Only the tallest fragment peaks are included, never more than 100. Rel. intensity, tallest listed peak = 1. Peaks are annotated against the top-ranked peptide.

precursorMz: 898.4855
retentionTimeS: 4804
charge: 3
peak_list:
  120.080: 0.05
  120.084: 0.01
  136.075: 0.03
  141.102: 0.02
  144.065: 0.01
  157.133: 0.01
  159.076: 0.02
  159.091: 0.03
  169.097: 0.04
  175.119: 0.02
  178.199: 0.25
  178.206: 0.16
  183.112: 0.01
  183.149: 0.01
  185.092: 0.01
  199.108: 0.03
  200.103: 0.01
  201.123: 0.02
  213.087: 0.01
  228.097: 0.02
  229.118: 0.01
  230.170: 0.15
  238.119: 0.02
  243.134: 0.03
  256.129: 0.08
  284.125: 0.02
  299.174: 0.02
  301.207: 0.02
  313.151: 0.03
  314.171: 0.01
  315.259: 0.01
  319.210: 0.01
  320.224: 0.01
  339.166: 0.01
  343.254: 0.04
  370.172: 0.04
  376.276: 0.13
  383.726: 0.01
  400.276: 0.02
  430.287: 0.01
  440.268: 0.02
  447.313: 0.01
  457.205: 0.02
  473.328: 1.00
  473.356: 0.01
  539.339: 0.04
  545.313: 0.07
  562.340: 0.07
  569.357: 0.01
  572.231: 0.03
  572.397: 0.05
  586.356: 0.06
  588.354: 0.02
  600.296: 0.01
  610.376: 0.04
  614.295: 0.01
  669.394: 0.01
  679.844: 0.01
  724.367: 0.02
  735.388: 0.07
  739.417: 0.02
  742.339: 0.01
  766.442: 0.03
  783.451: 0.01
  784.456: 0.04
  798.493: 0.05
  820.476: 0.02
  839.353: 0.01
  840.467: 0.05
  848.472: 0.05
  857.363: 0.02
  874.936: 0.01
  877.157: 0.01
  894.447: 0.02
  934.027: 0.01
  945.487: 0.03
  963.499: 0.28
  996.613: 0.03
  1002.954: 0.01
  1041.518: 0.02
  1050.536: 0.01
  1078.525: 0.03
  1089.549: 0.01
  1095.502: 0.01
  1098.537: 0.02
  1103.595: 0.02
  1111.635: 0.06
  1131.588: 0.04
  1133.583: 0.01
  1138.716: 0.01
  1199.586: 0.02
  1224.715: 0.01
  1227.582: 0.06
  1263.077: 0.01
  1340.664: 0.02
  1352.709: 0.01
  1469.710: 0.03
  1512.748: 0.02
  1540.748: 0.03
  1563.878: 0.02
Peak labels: 376.276 = y1, 473.328 = y2, 588.354 = y3, 798.493 = y5, 894.447 = b7, 1041.518 = b8, 1098.537 = b9, 1227.582 = b10, 614.295 = b10^2, 1340.664 = b11, 1469.710 = b12, 1540.748 = b13, 1199.586 = a10, 1512.748 = a13, 314.171 = int(IEA), 120.080 = imm. F, 136.075 = imm. Y, 230.170 = cleaved tag
What it could be:
- IREYFGQFGEIEAIELPIDPK[+229.1629] [0.99]
Modified residues: a TMT 6/10/11-plex tag on K21 | Formula: C123[13C]4H194N27[15N]O36 | Monoisotopic mass: 2692.4315 Da | Precursor mass error: +1.2 ppm | Bond coverage: 11 of 20 | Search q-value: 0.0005 | From protein: Heterogeneous nuclear ribonucleoprotein A/B (Hnrnpab, Q99020) | Location: 175-195

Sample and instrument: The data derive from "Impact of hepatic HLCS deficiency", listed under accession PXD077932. Organism: Mus musculus. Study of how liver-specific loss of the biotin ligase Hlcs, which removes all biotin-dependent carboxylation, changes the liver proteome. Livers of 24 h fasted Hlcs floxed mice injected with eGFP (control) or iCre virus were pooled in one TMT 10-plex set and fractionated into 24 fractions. The sample: run type: fraction series; material: liver; genotype: Hlcs floxed; time: 24 h fasted; tmt mix: eGFP-injected control and iCre-injected Hlcs liver knockout; fraction: 3. Peptides were produced with trypsin as the protease. Mass spectrometer Orbitrap Fusion Lumos, fragmentation HCD.